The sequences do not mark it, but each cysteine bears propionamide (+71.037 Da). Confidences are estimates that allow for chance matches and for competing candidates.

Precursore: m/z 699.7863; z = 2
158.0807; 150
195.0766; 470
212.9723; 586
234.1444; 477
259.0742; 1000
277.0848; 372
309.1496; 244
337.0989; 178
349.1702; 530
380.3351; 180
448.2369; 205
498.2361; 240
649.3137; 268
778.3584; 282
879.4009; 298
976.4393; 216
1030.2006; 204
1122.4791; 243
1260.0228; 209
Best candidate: [+42.0106]-SM[+15.9949]ENTENSVDSK
Chance of being right: 0.99
Molecular formula: C53H87N15O27S; Intensity explained: 58%; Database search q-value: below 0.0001; Protein match: Caspase-3 (CASP3, F1MB04); Location: 2-13; Protein's organism: Bos taurus; Measured neutral mass: 1397.558 Da
Explained peaks: 234.1444 (y2) | 259.0742 (b2-H2O) | 277.0848 (b2) | 349.1702 (y3) | 448.2369 (y4) | 649.3137 (y6) | 778.3584 (y7) | 879.4009 (y8) | 1122.4791 (y10)

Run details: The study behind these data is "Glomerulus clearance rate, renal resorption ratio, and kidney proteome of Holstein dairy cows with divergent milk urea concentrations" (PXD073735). organism=Bos taurus. Sample details: strain: German Holstein; material: kidney cortex and medulla; medium: total mixed ration, 15% crude protein. Digestion: trypsin. Spectrometer: Q Exactive HF.